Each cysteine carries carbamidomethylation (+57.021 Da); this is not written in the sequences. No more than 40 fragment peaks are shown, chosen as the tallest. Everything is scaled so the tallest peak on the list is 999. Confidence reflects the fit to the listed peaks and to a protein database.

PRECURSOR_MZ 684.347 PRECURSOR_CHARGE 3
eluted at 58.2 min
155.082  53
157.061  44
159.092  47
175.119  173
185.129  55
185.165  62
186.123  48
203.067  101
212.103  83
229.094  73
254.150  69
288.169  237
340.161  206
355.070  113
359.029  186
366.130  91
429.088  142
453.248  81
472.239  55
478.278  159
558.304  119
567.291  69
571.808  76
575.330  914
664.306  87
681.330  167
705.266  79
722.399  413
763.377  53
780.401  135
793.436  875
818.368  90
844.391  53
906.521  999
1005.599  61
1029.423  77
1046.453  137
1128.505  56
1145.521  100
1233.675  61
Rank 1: SDYPNQINNVLAFPGVFR - 99%
Mods: none | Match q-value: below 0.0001 | Organism: Frankia alni | Neutral mass: 2050.019 Da
Annotated peaks: internal-PG (155.082), y1 (175.119), internal-LA (185.129), b2 (203.067), internal-PN (212.103), internal-NN (229.094), internal-PGV (254.150), y5++ (288.169), internal-PNQ (340.161), b3 (366.130), internal-PNQI (453.248), y4 (478.278), y5-NH3 (558.304), internal-PNQIN (567.291), y5 (575.330), internal-PNQINN (681.330), y6 (722.399), y7 (793.436), b7 (818.368), y8 (906.521), b9-NH3 (1029.423), b9 (1046.453), b10-NH3 (1128.505), b10 (1145.521), y11 (1233.675)

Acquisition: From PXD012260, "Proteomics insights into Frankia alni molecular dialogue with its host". The sample material stems from Frankia alni ACN14a. Conditions of this sample: strain: ACN14a. Digestion was done with trypsin. Acquisition was done on Q Exactive.